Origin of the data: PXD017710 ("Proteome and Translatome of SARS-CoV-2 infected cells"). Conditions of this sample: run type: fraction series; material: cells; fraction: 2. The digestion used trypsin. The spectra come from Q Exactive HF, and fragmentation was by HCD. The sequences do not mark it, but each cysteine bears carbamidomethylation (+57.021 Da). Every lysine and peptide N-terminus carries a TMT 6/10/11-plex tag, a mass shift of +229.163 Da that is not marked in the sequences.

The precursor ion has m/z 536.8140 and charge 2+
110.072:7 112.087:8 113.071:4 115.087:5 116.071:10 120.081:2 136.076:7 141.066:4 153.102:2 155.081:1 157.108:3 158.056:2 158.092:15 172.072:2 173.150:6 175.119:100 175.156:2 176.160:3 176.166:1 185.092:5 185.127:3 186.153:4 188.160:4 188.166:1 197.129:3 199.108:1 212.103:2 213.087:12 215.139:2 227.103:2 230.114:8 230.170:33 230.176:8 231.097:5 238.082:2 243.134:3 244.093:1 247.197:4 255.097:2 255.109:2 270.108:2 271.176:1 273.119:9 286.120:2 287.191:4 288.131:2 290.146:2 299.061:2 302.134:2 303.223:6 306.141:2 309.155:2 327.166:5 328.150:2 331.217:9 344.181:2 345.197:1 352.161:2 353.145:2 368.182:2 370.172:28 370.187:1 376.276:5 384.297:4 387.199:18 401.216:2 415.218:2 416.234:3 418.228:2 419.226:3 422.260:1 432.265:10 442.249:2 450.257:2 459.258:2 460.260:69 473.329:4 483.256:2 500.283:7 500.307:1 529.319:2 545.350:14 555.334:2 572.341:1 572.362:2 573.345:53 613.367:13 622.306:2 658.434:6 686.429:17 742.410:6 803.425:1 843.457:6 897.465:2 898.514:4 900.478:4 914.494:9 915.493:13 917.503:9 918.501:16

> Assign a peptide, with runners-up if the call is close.
TEIIPDR [confident, 99%]

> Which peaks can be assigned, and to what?
ion	m/z
R-NH3 immonium	112.087
y1-H2O	157.108
y1-NH3	158.092
y1	175.119
internal PD-CO	185.092
internal PD	213.087
internal EI-CO	215.139
intact tag	230.170
internal EI	243.134
y2-NH3	273.119
y2	290.146
a1	303.223
b1	331.217
y3-NH3	370.172
y3	387.199
a2	432.265
b2-H2O	442.249
b2	460.260
y4-NH3	483.256
y4	500.283
a3	545.350
b3-H2O	555.334
b3	573.345
y5	613.367
a4	658.434
b4	686.429
y6	742.410
b6	898.514

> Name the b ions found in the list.
b1, b2, b3, b4 and b6.

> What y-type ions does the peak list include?
y1, y2, y3, y4, y5 and y6.

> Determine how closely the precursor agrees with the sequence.
The calculated m/z equals 536.8136; accordingly, the error equals +0.7 ppm.

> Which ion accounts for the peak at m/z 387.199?
The peak at m/z 387.199 is y3: the last 3 residues (PDR), charge 1+.